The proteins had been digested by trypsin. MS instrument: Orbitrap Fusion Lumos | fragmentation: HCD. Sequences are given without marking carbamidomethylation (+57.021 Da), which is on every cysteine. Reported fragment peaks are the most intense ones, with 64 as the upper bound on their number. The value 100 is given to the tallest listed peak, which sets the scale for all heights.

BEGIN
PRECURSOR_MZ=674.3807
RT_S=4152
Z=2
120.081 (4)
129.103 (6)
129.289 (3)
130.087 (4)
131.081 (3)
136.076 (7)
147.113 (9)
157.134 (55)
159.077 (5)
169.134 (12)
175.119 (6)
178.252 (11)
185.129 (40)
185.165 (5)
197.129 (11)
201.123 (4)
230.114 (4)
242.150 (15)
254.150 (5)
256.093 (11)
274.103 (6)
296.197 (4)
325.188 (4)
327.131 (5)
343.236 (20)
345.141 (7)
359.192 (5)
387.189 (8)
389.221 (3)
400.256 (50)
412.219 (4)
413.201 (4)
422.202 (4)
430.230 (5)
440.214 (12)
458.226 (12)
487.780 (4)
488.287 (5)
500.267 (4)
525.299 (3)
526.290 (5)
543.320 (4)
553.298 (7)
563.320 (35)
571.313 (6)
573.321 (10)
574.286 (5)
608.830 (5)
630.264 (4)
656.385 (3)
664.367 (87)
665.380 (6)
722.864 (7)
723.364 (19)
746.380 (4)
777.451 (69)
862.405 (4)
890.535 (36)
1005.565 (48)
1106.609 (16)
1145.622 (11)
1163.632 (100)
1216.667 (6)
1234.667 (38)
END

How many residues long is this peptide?
A total of 13 residues.

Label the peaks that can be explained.
- 147.11: y1
- 343.24: y3
- 400.26: y4
- 563.32: y5
- 664.37: y6
- 777.45: y7
- 890.54: y8
- 1005.57: y9
- 1106.61: y10
- 1163.63: y11
- 1234.67: y12
- 185.13: b2
- 242.15: b3
- 458.23: b5
- 571.31: b6
- 129.10: y1-H2O
- 130.09: y1-NH3
- 1145.62: y11-H2O
- 1216.67: y12-H2O
- 608.83: y12-H2O^2
- 325.19: b4-H2O
- 440.21: b5-H2O
- 553.30: b6-H2O
- 157.13: a2
- 430.23: a5
- 665.38: precursor-H2O^2
- 131.08: int. GT-CO
- 159.08: int. GT
- 169.13: int. PV-CO
- 197.13: int. PV
- 230.11: int. AGT
- 254.15: int. GPV
- 256.09: int. GTD-H2O
- 274.10: int. GTD
- 345.14: int. AGTD
- 387.19: int. GTDL
- 136.08: Y immonium

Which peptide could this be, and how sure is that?
LAGTDLITYGPVK
Assignment confidence: 99%

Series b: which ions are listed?
b2, b3, b5 and b6.

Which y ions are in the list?
y1, y3, y4, y5, y6, y7, y8, y9, y10, y11 and y12.

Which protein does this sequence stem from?
4Fe-4S ferredoxin, iron-sulfur binding protein (Moth_1170, Q2RJA5), residues 35 to 47 (shared; other genes: 1).

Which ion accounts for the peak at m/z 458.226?
m/z 458.226 is identified as b5, representing the first 5 residues (LAGTD), charge 1+.